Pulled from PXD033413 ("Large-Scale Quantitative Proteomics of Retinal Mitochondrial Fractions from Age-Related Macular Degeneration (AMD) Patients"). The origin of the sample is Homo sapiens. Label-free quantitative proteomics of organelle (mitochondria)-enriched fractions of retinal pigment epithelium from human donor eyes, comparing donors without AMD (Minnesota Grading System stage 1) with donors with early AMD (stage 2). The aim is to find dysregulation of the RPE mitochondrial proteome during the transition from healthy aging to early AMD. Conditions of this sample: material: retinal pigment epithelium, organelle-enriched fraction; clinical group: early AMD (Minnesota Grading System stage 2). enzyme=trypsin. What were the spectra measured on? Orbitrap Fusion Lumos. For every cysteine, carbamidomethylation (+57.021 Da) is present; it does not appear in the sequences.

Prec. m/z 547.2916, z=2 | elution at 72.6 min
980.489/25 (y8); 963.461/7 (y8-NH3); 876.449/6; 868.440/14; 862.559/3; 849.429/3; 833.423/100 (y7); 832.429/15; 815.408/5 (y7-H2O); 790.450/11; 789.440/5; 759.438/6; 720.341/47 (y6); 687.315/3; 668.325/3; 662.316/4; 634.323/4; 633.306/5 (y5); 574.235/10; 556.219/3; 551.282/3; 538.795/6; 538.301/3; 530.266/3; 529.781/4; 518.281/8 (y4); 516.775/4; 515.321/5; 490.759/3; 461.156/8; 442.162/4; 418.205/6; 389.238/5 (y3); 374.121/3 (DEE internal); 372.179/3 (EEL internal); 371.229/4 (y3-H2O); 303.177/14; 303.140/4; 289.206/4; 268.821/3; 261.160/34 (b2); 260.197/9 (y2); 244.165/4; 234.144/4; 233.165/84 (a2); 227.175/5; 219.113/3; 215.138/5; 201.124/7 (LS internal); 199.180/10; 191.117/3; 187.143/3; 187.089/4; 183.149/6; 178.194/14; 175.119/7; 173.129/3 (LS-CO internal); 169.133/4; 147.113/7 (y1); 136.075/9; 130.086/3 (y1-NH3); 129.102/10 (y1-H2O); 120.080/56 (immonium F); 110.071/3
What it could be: {"LFLSDEELK": 0.99}
Mods: none | Chemical formula: C50H80N10O17 | Precursor error: -1.5 ppm | Bonds covered: 8 of 8 | Protein match: Transient receptor potential cation channel subfamily M member 1 (TRPM1, Q7Z4N2) | Protein positions: 1145-1153